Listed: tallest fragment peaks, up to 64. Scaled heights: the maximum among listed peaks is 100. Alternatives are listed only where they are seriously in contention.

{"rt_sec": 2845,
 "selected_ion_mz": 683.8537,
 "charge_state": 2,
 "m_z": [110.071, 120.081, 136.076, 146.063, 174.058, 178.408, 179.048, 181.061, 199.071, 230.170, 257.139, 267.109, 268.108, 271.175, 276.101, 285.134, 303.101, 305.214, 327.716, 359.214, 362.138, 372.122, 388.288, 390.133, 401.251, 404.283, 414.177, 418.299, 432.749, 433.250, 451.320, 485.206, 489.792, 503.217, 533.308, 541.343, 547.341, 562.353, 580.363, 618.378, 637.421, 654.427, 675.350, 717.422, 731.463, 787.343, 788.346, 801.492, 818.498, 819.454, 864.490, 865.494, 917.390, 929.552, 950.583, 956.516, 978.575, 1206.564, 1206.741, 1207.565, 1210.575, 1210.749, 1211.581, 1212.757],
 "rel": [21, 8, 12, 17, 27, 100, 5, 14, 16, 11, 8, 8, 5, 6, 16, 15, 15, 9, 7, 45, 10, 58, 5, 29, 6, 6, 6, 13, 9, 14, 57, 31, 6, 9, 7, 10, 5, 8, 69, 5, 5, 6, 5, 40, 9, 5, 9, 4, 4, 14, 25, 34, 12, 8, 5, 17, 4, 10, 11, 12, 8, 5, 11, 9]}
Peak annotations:
451.320: y1 +K[TMTpro]
580.363: y2 +E
717.422: y3 +H
864.490: y4 +F
432.749: y4^2+
174.058: b1 +[Acetyl]-M
303.101: b2 +E
390.133: b3 +S
503.217: b4 +I
787.343: b6 +FH
562.353: y2-18
372.122: b3-18
485.206: b4-18
146.063: a1
362.138: a3
257.139: FH-28 internal
267.109: HE internal
285.134: FH internal
414.177: FHE internal
110.071: H immonium
120.081: F immonium
305.214: intact tag
Sequence: [Acetyl]-MESIFHEK[TMTpro] (prob. 99%)
Modified residues: acetylation on the N-terminus and a TMTpro tag on K8; Elemental formula: C55[13C]7H96N12[15N]2O18S; Intensity explained: 48%; Backbone bonds with an ion: 7 of 7; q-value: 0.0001; Protein match: Ataxin-3 (ATXN3, P54252); Protein positions: 1-8; Stretches of unproven order: none
Looks chimeric with: [TMTpro]-LEALSVK[TMTpro], 2+, precursor 684.44. Ions: b2 547.341, b3 618.378, y3 637.421, b4 731.463, b5 818.498, y6 950.583

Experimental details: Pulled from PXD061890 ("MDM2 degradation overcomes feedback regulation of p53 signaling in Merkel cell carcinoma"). The sample originates from Homo sapiens. The proteins had been digested by trypsin. Spectra from Orbitrap Fusion Lumos, fragmentation method HCD.